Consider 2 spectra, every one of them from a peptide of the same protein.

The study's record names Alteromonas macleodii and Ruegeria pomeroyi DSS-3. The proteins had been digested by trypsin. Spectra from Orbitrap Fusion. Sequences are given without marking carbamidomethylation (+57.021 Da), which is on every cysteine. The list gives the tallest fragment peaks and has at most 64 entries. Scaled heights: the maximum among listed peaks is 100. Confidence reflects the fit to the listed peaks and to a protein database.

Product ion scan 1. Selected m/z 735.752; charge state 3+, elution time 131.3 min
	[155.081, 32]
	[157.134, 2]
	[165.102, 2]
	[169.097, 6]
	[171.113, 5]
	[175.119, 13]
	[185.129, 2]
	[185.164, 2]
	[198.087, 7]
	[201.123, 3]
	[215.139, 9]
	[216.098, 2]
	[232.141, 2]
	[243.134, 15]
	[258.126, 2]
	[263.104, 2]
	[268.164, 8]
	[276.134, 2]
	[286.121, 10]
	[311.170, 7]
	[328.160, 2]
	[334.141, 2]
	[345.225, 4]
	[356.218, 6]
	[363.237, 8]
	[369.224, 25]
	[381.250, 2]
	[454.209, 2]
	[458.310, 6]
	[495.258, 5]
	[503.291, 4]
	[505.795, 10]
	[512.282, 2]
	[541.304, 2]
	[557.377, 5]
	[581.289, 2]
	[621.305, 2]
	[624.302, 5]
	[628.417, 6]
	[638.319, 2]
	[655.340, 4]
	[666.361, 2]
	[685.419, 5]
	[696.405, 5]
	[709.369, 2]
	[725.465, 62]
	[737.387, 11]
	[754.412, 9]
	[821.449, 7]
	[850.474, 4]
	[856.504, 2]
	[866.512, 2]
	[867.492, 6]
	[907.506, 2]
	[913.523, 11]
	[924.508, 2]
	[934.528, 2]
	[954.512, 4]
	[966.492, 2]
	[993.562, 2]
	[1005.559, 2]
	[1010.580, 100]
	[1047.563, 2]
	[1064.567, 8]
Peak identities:
m/z 155.08: int PG
m/z 157.13: int LA-CO
m/z 169.10: int PA
m/z 171.11: int IG
m/z 175.12: y1
m/z 185.13: int LA
m/z 198.09: int GGT-H2O
m/z 215.14: a2
m/z 216.10: int GGT
m/z 232.14: y2
m/z 243.13: b2
m/z 268.16: int IPG
m/z 286.12: int PGM
m/z 328.16: int NGGV
m/z 345.23: y3
m/z 356.22: b3
m/z 363.24: y7++
m/z 381.25: int PAVL
m/z 454.21: int PGMPA
m/z 458.31: y4
m/z 505.80: y10++
m/z 541.30: b5
m/z 557.38: y5
m/z 581.29: b6-NH3
m/z 628.42: y6
m/z 638.32: b7-NH3
m/z 655.34: b7
m/z 725.47: y7
m/z 737.39: b8-NH3
m/z 754.41: b8
m/z 850.47: b9-NH3
m/z 856.50: y8
m/z 867.49: b9
m/z 913.52: y9
m/z 924.51: b10
m/z 993.56: y10-NH3
m/z 1010.58: y10
m/z 1064.57: b12-H2O
Plausible peptides:
1. LELANGGVIGGTIPGMPAVLLGR (0.99)
Likely co-fragmented peptide: RPLLPDELAAFDAVVLDPPR, charge 3, m/z 735.41; its peaks: y3 369.22, y6 696.41, b7 821.45, y8 866.51

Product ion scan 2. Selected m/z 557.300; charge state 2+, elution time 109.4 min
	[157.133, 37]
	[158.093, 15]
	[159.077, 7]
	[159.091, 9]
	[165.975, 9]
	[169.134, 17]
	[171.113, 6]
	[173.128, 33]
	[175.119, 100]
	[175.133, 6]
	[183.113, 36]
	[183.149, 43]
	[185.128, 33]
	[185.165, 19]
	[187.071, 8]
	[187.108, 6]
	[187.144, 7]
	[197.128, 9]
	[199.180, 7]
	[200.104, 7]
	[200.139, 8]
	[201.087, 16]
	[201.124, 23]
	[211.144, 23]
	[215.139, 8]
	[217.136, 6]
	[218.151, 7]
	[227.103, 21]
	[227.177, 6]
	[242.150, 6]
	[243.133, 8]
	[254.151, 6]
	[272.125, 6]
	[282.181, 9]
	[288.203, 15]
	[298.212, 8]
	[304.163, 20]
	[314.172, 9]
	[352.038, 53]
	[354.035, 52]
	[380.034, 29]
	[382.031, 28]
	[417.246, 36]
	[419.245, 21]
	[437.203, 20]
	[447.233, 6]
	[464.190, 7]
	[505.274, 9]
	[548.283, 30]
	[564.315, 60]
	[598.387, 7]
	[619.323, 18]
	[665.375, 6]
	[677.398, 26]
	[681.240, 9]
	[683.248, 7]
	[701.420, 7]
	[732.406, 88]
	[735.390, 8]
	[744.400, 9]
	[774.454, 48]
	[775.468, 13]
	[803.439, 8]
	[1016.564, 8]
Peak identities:
m/z 158.09: y1-NH3
m/z 175.12: y1
m/z 183.11: a2
m/z 304.16: y2
m/z 417.25: y3
m/z 437.20: b4
m/z 564.32: y4
m/z 677.40: y5
m/z 774.45: y6
Plausible peptides:
1. (-17.03)-QVEPLFIER (0.99)

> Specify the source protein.
Penicillin amidase family protein (SPO2078, Q5LRP7, Ruegeria pomeroyi).

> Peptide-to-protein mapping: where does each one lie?
LELANGGVIGGTIPGMPAVLLGR (298-320), QVEPLFIER (640-648).

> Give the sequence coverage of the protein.
The peptides cover 32 of the 822 residues, i.e. 4%.